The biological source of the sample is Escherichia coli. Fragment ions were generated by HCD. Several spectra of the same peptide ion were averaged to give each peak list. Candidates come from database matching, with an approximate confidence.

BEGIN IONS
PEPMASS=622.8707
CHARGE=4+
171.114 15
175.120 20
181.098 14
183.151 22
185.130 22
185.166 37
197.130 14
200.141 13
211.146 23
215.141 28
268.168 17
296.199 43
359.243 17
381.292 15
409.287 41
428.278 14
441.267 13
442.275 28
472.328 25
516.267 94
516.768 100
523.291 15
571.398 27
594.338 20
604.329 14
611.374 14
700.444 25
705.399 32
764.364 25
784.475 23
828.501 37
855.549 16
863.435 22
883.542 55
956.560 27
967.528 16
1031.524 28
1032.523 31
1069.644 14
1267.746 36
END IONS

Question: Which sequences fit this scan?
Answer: RKSEVLAVPLQPTLQQEVILAR 0.99

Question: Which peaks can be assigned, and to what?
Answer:
175.12	y(1)
268.17	int AVP
359.24	y(3)
442.28	b(8)²⁺
472.33	y(4)
571.40	y(5)
611.37	b(11)²⁺
700.44	y(6)
784.48	b(7)
828.50	y(7)
855.55	a(8)
883.54	b(8)
956.56	y(8)
1069.64	y(9)
1267.75	y(11)

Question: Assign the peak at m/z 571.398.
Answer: The ion at m/z 571.398 is y(5), corresponding to the last 5 residues (VILAR), charge 1+.